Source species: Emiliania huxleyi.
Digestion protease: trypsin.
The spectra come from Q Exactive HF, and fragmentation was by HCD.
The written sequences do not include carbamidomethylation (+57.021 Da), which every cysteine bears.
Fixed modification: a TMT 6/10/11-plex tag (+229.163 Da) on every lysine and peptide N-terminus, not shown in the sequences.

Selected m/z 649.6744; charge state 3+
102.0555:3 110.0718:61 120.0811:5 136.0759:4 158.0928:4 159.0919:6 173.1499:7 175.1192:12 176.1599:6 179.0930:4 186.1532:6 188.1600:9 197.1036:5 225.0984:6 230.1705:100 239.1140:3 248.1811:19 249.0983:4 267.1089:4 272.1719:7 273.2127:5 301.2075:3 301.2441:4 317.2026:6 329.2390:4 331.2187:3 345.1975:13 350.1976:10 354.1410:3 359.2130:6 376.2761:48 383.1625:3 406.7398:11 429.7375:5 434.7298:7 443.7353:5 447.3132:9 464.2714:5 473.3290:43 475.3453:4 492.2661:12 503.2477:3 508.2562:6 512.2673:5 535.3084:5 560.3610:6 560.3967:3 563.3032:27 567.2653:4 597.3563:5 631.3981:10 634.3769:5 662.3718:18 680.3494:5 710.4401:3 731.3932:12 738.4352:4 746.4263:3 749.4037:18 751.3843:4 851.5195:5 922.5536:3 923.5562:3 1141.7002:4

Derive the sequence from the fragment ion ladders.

The precursor's neutral mass is 1946.001 Da, given m/z 649.6744 and charge 3+.

Beginning at water plus a proton (19.018), read the y ions from the C-terminus:
y1 376.2761: +357.2583 = K(+229.16)
y2 473.3290: +97.0529 = P
y3 560.3610: +87.0320 = S
y4 631.3981: +71.0371 = A
y5 746.4263: +115.0282 = D
Step from the final y ion to the whole peptide (MH+): 1200.58 = a gap, not read here

b ions read from the N-terminal end; the starting point is a proton (1.007):
b1 345.1975: +344.1902 = D with the terminal +229.16
b2 492.2661: +147.0686 = F
b3 563.3032: +71.0371 = A
b4 662.3718: +99.0686 = V
b5 749.4037: +87.0319 = S

Between the cleavages of b 749.4037 and y 746.4263, by the precursor mass: 452.19 = a gap, not read here

Partial sequence: DFAVS<452.19>DASPK.

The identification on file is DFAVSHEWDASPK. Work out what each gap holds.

452.19: HEW, 452.181 by calculation
The whole peptide comes to 1945.994 Da, against 1946.001 measured.

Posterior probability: 0.99
Peak labels:
| m/z | ion |
|---|---|
| 376.2761 | y1 |
| 473.3290 | y2 |
| 560.3610 | y3 |
| 631.3981 | y4 |
| 746.4263 | y5 |
| 345.1975 | b1 |
| 492.2661 | b2 |
| 563.3032 | b3 |
| 662.3718 | b4 |
| 749.4037 | b5 |
| 443.7353 | b6++ |
| 508.2562 | b7++ |
| 272.1719 | y3-NH3++ |
| 731.3932 | b5-H2O |
| 434.7298 | b6-H2O++ |
| 317.2026 | a1 |
| 464.2714 | a2 |
| 535.3084 | a3 |
| 634.3769 | a4 |
| 197.1036 | int SH-CO |
| 225.0984 | int SH |
| 239.1140 | int HE-CO |
| 249.0983 | int HE-H2O |
| 267.1089 | int HE |
| 354.1410 | int SHE |
| 102.0555 | immonium E |
| 110.0718 | immonium H |
| 120.0811 | immonium F |
| 159.0919 | immonium W |
| 230.1705 | tag ion |